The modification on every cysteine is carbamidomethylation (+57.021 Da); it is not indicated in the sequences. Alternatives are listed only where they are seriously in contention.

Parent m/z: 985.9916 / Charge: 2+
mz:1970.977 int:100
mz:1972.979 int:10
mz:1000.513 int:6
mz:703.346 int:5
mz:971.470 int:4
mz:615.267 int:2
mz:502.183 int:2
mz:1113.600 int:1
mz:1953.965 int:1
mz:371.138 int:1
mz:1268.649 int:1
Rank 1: CN[Ammonia-loss]LMLDKIPTVPMAQEK
ID confidence: tentative
Measured neutral mass: 1969.969 Da
Assignments:
371.138	b(3)
502.183	b(4)
615.267	b(5)
703.346	y(6)
971.470	b(8)
1000.513	y(9)
1113.600	y(10)
1268.649	b(11)
1970.977	precursor

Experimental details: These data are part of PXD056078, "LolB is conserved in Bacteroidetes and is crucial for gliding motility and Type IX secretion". This sample is of Flavobacterium johnsoniae origin. The digestion used trypsin. The peptides were measured on timsTOF Pro.